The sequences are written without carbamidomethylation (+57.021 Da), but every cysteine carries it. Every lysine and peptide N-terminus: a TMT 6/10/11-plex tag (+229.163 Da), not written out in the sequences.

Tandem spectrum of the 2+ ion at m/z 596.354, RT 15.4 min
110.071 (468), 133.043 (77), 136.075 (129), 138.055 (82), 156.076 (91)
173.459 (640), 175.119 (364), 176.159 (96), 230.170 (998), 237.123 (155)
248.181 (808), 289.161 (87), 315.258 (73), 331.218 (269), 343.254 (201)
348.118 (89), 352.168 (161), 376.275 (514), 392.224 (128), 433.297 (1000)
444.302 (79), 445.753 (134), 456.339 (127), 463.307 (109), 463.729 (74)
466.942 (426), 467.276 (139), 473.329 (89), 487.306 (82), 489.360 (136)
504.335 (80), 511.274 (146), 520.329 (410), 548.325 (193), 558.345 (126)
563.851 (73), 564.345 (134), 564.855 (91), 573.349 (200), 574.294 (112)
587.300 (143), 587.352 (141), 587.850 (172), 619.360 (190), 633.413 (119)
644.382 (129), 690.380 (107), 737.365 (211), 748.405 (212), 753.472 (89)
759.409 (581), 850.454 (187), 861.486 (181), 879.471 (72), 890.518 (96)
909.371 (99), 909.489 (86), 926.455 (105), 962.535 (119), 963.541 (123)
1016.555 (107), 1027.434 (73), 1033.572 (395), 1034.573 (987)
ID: TIEAN(deam)GK
Assignment confidence: almost certain
Mods: deamidation on N5
Formula: C46[13C]8H92N10[15N]2O17
Monoisotopic mass: 1190.6912 Da
Matched intensity: 34%
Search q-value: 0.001
From protein: Dihydropyrimidinase-related protein 3 (DPYSL3, Q14195)
Protein positions: 57-63
Protein's organism: Homo sapiens
Measured neutral mass: 1190.693 Da
Order not shown by the fragments: none
Peak assignments: 433.30 y2, 230.17 cleaved tag, 759.41 b5, 376.28 y1, 331.22 b1, 748.41 y5, 573.35 b3, 548.33 y3, 619.36 y4, 861.49 y6, 587.85 parent-H2O++ isotope, 587.35 parent-H2O++, 644.38 b4, 444.30 b2

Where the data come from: The sample material stems from Homo sapiens. Protein digestion was performed with trypsin. Instrument used: Orbitrap Fusion. Fragmentation used: HCD.